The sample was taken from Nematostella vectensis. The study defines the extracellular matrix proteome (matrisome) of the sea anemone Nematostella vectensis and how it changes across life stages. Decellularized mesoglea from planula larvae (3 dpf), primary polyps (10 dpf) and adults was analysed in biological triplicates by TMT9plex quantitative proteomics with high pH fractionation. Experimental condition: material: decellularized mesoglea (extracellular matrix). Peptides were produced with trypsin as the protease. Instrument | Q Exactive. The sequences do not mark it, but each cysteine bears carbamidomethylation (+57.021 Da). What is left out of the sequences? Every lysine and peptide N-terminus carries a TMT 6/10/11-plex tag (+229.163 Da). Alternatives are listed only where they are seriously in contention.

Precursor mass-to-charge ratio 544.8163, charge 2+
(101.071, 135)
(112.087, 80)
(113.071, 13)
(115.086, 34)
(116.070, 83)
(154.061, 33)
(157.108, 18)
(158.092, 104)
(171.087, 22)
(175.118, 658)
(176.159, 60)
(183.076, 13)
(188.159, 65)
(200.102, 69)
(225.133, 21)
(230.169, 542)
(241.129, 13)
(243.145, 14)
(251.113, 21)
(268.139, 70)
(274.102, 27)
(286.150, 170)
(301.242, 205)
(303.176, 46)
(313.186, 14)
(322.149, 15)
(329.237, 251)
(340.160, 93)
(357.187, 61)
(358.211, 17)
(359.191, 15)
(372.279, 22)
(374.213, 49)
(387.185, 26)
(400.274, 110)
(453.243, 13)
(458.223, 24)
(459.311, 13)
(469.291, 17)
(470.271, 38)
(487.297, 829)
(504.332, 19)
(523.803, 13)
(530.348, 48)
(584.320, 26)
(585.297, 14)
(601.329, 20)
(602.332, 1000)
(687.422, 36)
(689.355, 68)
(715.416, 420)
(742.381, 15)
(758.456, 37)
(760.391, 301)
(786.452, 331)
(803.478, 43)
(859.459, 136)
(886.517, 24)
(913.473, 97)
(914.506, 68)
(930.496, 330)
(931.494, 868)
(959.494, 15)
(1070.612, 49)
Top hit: VASDLAQR - 0.65 or VASDIAQR - 0.30
Marked peaks under the best match: y1 175.118, y2 303.176, y3 374.213, y4 487.297, y6 689.355, y7 760.391, b1 329.237, b2 400.274, b4 602.332, b5 715.416, b6 786.452, b7 914.506, y1-H2O 157.108, y1-NH3 158.092, y2-NH3 286.150, y3-NH3 357.187, y4-NH3 470.271, y5-NH3 585.297, y7-H2O 742.381, b3-H2O 469.291, b4-H2O 584.320, a1 301.242, a2 372.279, a3 459.311, a5 687.422, a6 758.456, a7 886.517, internal-AQ 200.102, internal-ASD 274.102, internal-LAQ 313.186, internal-ASDL 387.185, imm(Q) 101.071, imm(R-NH3) 112.087, whole tag 230.169